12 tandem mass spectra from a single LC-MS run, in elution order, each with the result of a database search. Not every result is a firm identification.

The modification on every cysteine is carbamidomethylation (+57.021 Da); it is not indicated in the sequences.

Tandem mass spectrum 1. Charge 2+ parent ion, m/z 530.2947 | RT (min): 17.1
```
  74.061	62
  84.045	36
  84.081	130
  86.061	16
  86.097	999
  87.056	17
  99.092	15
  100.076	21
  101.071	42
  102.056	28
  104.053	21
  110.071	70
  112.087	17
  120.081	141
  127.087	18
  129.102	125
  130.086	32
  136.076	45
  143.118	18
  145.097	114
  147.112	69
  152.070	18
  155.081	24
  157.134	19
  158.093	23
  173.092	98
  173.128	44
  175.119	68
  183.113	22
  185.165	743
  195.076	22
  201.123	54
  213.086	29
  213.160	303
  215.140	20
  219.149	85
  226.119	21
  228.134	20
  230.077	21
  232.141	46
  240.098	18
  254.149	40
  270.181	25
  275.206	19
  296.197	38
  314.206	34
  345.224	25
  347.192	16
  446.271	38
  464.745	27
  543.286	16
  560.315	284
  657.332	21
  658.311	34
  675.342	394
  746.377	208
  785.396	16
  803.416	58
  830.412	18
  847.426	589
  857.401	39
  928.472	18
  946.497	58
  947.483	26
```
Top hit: IVTAN(deam)NTIGR
Estimated confidence: 99%
Alternatives: n/a
Calculated mass: 1058.5720 Da | Intensity explained: 77% | Stretches of unproven order: none
Explained peaks: immonium L/I = 86.097, a2 = 185.165, y8 = 847.426, y6 = 675.342, b2 = 213.160, y5 = 560.315, y7 = 746.377, internal TA-CO = 145.097, internal TA = 173.092, y1 = 175.119, immonium T = 74.061, y9 = 946.497, internal VT = 201.123, y2 = 232.141, internal VT-CO = 173.128, b3-H2O = 296.197, y4 = 446.271, y6-NH3 = 658.311, b3 = 314.206, y9-H2O^2 = 464.745, y3 = 345.224, internal TA-H2O = 155.081, y1-NH3 = 158.093, internal VT-H2O = 183.113, internal N(deam)N = 230.077, y6-H2O = 657.332, internal TI = 215.140, immonium R-NH3 = 112.087, immonium N = 87.056, y5-NH3 = 543.286

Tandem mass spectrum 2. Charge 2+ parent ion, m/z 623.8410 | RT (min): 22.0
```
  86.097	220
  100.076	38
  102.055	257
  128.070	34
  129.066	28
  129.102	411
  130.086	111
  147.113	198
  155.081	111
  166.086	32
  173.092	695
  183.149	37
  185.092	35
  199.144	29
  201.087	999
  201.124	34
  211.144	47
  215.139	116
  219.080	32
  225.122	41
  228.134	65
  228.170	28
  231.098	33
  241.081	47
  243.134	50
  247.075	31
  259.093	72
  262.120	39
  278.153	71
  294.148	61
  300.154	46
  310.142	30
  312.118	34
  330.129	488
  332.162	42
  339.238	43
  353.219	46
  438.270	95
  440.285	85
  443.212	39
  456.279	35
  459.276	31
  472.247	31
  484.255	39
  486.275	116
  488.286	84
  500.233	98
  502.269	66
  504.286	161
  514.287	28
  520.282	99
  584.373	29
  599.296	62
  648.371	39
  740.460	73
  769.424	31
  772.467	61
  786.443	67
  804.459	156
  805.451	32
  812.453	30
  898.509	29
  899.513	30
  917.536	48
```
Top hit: AEELGVKP(ox)LM(ox)K
Estimated confidence: 70%
Alternatives: n/a
Explained peaks: b2 = 201.087, a2 = 173.092, b3 = 330.129, y1-H2O = 129.102, immonium E = 102.055, immonium L/I = 86.097, y1 = 147.113, y7 = 804.459, internal EL-CO = 215.139, y1-NH3 = 130.086, y4 = 520.282, b5 = 500.233, y7-CH4SO = 740.460, internal EE = 259.093, y4-H2O = 502.269, b6 = 599.296, y2 = 294.148, internal EL = 243.134, y8 = 917.536, internal EE-H2O = 241.081, internal ELG = 300.154, internal EL-H2O = 225.122, y5 = 648.371, b4 = 443.212, y4-CH4SO = 456.279, b3-H2O = 312.118, internal EE-CO = 231.098, y8^2 = 459.276, y5-CH4SO = 584.373, internal VK = 228.170

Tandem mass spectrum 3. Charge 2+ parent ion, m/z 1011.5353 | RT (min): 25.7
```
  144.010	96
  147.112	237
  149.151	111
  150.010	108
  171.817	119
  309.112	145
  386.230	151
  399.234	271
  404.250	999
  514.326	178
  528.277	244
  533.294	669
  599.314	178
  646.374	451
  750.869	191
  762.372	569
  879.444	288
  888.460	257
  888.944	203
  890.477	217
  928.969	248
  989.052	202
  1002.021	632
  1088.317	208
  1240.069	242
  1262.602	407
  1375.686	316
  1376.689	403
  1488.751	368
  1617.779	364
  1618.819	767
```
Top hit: RLEEAYKNEEILEGTVK selected as M+1
Estimated confidence: 99%
Alternatives: n/a
Calculated mass: 2020.0477 Da | Intensity explained: 66% | Stretches of unproven order: R1-E3, N8-E10, G14-V16
Explained peaks: y4 = 404.250, y5 = 533.294, p-H2O^2 = 1002.021, b6 = 762.372, y6 = 646.374, b10 = 1262.602, b11 iso1 = 1376.689, b12 = 1488.751, b11 = 1375.686, b15-H2O^2 = 879.444, b3 = 399.234, b16-H2O^2 = 928.969, b4 = 528.277, y1 = 147.112, b7 = 890.477, b5 = 599.314

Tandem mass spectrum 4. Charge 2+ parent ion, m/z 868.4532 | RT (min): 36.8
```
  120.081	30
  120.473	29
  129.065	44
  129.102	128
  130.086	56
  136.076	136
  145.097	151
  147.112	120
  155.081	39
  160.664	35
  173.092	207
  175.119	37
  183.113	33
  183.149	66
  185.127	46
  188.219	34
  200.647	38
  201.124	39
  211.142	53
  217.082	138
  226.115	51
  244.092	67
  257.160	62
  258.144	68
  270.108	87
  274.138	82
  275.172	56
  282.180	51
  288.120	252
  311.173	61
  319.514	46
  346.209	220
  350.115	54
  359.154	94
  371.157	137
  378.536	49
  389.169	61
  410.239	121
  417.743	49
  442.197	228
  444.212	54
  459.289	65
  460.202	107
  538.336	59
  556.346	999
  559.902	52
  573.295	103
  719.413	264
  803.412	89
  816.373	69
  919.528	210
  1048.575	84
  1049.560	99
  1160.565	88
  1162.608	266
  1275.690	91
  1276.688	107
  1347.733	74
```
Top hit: TATDALNESLYPIAQK selected as M+1
Estimated confidence: 99%
Alternatives: n/a
Calculated mass: 1733.8836 Da | Intensity explained: 84% | Stretches of unproven order: T1-A2, S9-L10
Explained peaks: y5 = 556.346, y10 = 1162.608, y6 = 719.413, internal ATD = 288.120, b5-H2O = 442.197, y3 = 346.209, y8 = 919.528, b2 = 173.092, a2 = 145.097, internal TD = 217.082, b4-H2O = 371.157, immonium Y = 136.076, y1-H2O = 129.102, internal PIAQ = 410.239, y1 = 147.112, b5 = 460.202, y11 iso1 = 1276.688, b6 = 573.295, internal ATDA = 359.154, y11 = 1275.690, internal ATD-H2O = 270.108, y9 = 1048.575, b3 = 274.138, b8 = 816.373, y2-NH3 = 258.144, internal NE = 244.092, internal PI-CO = 183.149, y4 = 459.289, y2-H2O = 257.160, b4 = 389.169, y2 = 275.172, y1-NH3 = 130.086, internal LNES = 444.212, internal PI = 211.142, internal PIA = 282.180, internal AL = 185.127, internal SL = 201.124, b2-H2O = 155.081, internal SL-H2O = 183.113

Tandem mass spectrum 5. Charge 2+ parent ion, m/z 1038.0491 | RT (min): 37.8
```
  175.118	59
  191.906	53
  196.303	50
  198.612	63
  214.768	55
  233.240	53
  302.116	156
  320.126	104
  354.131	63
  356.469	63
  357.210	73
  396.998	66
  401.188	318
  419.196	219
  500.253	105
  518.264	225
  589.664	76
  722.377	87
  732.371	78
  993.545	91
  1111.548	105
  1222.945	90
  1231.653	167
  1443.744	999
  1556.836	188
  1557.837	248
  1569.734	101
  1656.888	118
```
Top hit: SMTVVLPDGEIVREGASVSK selected as M+1
Estimated confidence: 90%
Alternatives: n/a
Calculated mass: 2073.0776 Da | Intensity explained: 69% | Stretches of unproven order: S1-T3, P7-D8, G9-K20
Explained peaks: y14 = 1443.744, b4-H2O = 401.188, y15 iso1 = 1557.837, b5 = 518.264, b4 = 419.196, y15 = 1556.836, y12 = 1231.653, b3-H2O = 302.116, b5-H2O = 500.253, b3 = 320.126, y14^2 = 722.377

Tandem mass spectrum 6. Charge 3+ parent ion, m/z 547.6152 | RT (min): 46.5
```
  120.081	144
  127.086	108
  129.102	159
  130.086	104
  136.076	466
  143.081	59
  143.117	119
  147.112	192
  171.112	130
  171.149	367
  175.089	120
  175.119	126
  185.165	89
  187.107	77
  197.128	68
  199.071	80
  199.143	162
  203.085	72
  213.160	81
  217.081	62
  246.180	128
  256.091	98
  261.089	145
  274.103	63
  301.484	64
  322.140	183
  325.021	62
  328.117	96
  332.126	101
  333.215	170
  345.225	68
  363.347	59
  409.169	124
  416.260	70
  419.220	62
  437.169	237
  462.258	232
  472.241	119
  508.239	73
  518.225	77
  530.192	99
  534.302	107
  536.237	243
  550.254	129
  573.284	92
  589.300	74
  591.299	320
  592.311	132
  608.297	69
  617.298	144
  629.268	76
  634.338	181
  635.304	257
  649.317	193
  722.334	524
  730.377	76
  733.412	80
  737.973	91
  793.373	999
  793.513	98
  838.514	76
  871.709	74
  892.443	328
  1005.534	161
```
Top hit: VVDTGYLVAMEESVK selected as M+1
Estimated confidence: 99%
Alternatives: n/a
Calculated mass: 1638.8175 Da | Intensity explained: 69% | Stretches of unproven order: D3-G5
Explained peaks: y7 = 793.373, y6 = 722.334, immonium Y = 136.076, a2 = 171.149, y8 = 892.443, y5 = 591.299, b6 = 635.304, internal DTGY = 437.169, y4 = 462.258, y1 = 147.112, internal TGY = 322.140, y3 = 333.215, b2 = 199.143, y9 = 1005.534, y1-H2O = 129.102, internal ME = 261.089, b6-H2O = 617.298, internal VA = 171.112, y2 = 246.180, internal AM-CO = 175.089, b5 = 472.241, internal VA-CO = 143.117, y1-NH3 = 130.086, internal AME = 332.126, internal DTG-H2O = 256.091, y5-H2O = 573.284, internal LV-CO = 185.165, internal LV = 213.160, internal DT-H2O = 199.071, internal SV = 187.107, b7-H2O = 730.377, internal AM = 203.085, internal DTG = 274.103, internal DT = 217.081

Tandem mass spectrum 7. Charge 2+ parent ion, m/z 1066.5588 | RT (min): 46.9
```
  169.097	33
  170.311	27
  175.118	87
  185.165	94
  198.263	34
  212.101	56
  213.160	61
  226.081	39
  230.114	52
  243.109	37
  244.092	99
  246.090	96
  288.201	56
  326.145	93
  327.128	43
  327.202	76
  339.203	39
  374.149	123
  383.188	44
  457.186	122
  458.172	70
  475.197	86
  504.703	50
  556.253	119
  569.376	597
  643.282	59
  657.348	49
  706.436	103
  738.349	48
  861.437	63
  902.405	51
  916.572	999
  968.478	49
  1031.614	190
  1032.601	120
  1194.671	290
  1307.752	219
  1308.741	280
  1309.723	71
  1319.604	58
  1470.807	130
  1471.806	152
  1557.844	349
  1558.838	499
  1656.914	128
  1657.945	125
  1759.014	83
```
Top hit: MNQTVSYLYDPLHPAILR selected as M+1
Estimated confidence: 99%
Alternatives: n/a
Calculated mass: 2130.0932 Da | Intensity explained: 70% | Stretches of unproven order: M1-N2, Y9-D10, P11-L12, P14-I16
Explained peaks: y8 = 916.572, y5 = 569.376, y13 iso1 = 1558.838, y13 = 1557.844, y10 = 1194.671, y11 = 1307.752, y12 iso1 = 1471.806, y12 = 1470.807, y14 = 1656.914, b3 = 374.149, b4-H2O = 457.186, b5-H2O = 556.253, y6 = 706.436, b2 = 246.090, y1 = 175.118, b4 = 475.197, b4-NH3 = 458.172, b6-H2O = 643.282, y2 = 288.201, internal QT-H2O = 212.101, internal QT = 230.114, internal NQ = 243.109, internal PA = 169.097

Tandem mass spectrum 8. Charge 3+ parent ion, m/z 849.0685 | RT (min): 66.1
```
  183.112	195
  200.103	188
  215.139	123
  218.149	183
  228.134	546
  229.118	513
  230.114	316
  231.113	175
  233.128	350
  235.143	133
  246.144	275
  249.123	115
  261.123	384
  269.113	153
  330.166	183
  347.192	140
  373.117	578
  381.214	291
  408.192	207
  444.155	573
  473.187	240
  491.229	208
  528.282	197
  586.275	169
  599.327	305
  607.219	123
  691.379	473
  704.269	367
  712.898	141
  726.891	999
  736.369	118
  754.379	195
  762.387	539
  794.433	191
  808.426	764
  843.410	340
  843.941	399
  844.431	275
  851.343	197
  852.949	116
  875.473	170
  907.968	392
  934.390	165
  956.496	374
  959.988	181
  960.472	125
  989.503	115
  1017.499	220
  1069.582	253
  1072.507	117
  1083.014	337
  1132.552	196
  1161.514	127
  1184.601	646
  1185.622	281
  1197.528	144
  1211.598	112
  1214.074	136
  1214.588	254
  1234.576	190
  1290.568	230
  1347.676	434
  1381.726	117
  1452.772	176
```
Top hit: LDDELKELLDYPCDAPYFTQV selected as M+1
Estimated confidence: 99%
Alternatives: n/a
Calculated mass: 2543.1778 Da | Intensity explained: 37% | Stretches of unproven order: L1-D2, D3-E4, K6-E7, P12-A15, P16-F18
Explained peaks: b10 = 1184.601, internal PCD = 373.117, internal PCDA = 444.155, y2-H2O = 228.134, b2 = 229.118, b11 = 1347.676, b8 = 956.496, internal PCDAPY = 704.269, b7 = 843.410, y2 = 246.144, b9 = 1069.582, b4 = 473.187, internal PYF = 408.192, y6 = 754.379, y3-NH3 = 330.166, b5 = 586.275, y10 = 1197.528, y3 = 347.192, b20^2 = 1214.074, y6-H2O = 736.369

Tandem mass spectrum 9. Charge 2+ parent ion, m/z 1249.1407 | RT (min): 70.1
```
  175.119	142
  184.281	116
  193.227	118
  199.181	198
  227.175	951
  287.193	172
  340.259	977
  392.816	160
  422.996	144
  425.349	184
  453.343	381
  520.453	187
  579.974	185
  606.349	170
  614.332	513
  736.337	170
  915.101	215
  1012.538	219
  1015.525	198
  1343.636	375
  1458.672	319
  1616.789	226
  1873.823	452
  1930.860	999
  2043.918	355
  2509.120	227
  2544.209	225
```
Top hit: LLLIIGPCSADSEDAVLDYLYR selected as M+1
Estimated confidence: 90%
Alternatives: n/a
Calculated mass: 2495.2618 Da | Intensity explained: 71% | Stretches of unproven order: P7-A10, S12-D14, A15-D18, Y19-Y21
Explained peaks: y17 = 1930.860, b3 = 340.259, b2 = 227.175, y4 = 614.332, y16 = 1873.823, b4 = 453.343, y11 = 1343.636, y18 = 2043.918, y12 = 1458.672, y8 = 1012.538, a2 = 199.181, a4 = 425.349, y1 = 175.119

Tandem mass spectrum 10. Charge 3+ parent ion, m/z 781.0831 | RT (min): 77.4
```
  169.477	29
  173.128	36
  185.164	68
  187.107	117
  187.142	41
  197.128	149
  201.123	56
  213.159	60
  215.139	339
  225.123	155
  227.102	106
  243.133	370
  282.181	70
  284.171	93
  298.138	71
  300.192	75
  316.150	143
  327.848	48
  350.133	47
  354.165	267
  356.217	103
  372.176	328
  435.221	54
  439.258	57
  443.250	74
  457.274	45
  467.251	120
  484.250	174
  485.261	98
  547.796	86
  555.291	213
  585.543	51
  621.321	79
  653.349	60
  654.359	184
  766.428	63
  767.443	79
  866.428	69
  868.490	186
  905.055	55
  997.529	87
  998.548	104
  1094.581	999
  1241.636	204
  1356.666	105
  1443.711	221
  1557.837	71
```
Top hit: ELELLSVLSDFPETIVAAEHK selected as M+1
Estimated confidence: 99%
Alternatives: n/a
Calculated mass: 2339.2260 Da | Intensity explained: 87% | Stretches of unproven order: E1-L2, L5-L8, A18-E19, H20-K21
Explained peaks: y10 = 1094.581, b2 = 243.133, a2 = 215.139, b3 = 372.176, b3-H2O = 354.165, y13 = 1443.711, y5 = 555.291, y11 = 1241.636, y8 = 868.490, y6 = 654.359, y4 = 484.250, b2-H2O = 225.123, internal LSD = 316.150, b4-H2O = 467.251, internal SV = 187.107, internal PE = 227.102, y12 = 1356.666, internal LEL = 356.217, b4 = 485.261, y2 = 284.171, y9 = 997.529, y10^2 = 547.796, y7 = 767.443, y11^2 = 621.321, internal LSV = 300.192, internal ELLS = 443.250, internal LSD-H2O = 298.138, internal LSV-H2O = 282.181, internal VL-CO = 185.164, b7-H2O = 766.428, internal VL = 213.159, internal LS = 201.123, internal SDF = 350.133, internal LS-CO = 173.128

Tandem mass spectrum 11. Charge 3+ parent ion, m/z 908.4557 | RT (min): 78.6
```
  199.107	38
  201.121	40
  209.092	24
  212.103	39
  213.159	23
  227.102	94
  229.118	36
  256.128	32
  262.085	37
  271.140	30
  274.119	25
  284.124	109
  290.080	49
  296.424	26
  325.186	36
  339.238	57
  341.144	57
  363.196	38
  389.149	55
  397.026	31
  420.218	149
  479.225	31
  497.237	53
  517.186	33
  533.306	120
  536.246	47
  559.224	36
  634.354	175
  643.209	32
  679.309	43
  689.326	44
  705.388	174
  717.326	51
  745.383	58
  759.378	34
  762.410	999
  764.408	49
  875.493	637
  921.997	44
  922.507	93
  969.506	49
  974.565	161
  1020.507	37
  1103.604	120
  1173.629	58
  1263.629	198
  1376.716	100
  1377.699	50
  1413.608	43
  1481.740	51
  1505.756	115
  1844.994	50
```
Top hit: FDAYSM(ox)IILQ(deam)FIISWKQPAPSSY selected as M+1
Estimated confidence: 25%
Alternatives: FDAYSM(ox)IILQFIISWKQPAPSSY selected as M+2 (10%)
Explained peaks (top candidate): y13^2 = 762.410, y11 = 1263.629, y13-H2O = 1505.756, y12 = 1376.716, internal APS = 256.128

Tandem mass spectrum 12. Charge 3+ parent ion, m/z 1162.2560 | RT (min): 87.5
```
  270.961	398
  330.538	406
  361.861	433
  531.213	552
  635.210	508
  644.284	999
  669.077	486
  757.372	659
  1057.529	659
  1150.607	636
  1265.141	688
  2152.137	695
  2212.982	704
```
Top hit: DADTGALLAEIDFPITDAGVQTIVHTLTDDSLR selected as M+1
Estimated confidence: 60%
Alternatives: n/a
Explained peaks: b7 = 644.284, y20 = 2152.137, b8 = 757.372, y9 = 1057.529, b6 = 531.213

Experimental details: Species listed for the study: Anaerostipes caccae and Pseudoramibacter alactolyticus. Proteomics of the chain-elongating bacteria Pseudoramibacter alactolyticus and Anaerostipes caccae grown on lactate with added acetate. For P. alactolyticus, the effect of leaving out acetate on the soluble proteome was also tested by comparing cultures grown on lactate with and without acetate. Mid-exponential cell pellets lysed by bead beating in deoxycholate/B-PER, TCA precipitation, reduction/alkylation, trypsin digestion, C18 tip cleanup; label-free nanoLC-MS/MS on Q Exactive, C18, positive mode, Top10 DDA. The proteins were cleaved with trypsin. Fragmentation by HCD; spectra measured on Q Exactive.